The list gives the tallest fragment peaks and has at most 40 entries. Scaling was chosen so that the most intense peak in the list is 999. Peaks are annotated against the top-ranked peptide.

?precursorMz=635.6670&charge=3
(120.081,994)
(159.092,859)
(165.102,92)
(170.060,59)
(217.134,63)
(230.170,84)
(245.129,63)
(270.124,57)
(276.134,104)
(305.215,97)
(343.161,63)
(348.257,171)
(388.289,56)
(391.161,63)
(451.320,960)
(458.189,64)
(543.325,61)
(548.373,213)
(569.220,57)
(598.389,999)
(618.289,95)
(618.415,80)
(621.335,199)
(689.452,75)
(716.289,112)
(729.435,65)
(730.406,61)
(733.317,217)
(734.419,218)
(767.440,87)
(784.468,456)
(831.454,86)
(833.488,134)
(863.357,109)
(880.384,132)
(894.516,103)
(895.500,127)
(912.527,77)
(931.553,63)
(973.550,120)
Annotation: y1 +K[TMTpro] = 451.320, y2 +F = 598.389, y3 +W = 784.468, y4 +Q = 912.527, b2 +FQ = 276.134, b3 +D = 391.161, b5 +NL = 618.289, b6 +D = 733.317, b7 +F = 880.384, y3-NH3 = 767.440, y4-H2O = 894.516, y4-NH3 = 895.500, b6-NH3 = 716.289, b7-NH3 = 863.357, int DNL = 343.161, int DNLD = 458.189, F immonium = 120.081, W immonium = 159.092, tag ion = 305.215
Best hit: FQDNLDFIQWFK[TMTpro]
Reliability: 99%
Precursor error: -0.1 ppm | Matched intensity: 73% | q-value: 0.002

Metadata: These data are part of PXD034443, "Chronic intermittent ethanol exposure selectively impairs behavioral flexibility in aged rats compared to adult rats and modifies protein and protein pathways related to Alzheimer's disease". The sample derives from Rattus norvegicus. Sample conditions: material: hippocampus; time: aged (70 weeks old at start); tmt mix: ethanol gavage and water gavage rats; fraction: 7. Cleaved with trypsin. The spectra were recorded on Q Exactive HF.